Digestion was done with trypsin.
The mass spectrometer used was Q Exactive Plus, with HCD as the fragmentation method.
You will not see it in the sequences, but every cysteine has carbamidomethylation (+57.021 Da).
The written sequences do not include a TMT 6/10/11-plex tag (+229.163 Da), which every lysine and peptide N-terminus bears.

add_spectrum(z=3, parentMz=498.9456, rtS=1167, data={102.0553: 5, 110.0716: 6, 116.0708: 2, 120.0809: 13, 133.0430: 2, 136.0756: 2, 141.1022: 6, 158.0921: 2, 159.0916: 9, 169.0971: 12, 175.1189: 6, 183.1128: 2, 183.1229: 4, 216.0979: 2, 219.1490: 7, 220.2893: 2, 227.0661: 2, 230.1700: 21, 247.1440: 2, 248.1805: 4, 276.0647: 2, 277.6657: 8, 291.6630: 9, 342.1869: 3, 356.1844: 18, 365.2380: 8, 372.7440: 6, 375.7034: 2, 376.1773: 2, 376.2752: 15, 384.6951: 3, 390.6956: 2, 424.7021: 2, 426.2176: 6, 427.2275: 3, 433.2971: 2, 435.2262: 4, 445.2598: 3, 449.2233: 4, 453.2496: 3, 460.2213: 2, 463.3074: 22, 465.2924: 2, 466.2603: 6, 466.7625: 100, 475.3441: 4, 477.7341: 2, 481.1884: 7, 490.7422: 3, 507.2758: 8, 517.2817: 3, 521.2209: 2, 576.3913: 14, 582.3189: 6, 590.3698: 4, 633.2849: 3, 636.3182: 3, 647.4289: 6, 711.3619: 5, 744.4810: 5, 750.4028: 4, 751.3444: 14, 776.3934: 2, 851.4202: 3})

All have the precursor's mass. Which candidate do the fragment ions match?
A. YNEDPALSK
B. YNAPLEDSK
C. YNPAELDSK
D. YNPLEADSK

A; YNEDPALSK. Matches (b and y ions) = 9 for A, 3 for B, 3 for C and 3 for D.

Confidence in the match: 99%
Matched peaks:
102.0553  E immonium
136.0756  Y immonium
230.1700  whole tag
365.2380  a1
372.7440  y5++
376.2752  y1
463.3074  y2
507.2758  b2
576.3913  y3
636.3182  b3
647.4289  y4
744.4810  y5
751.3444  b4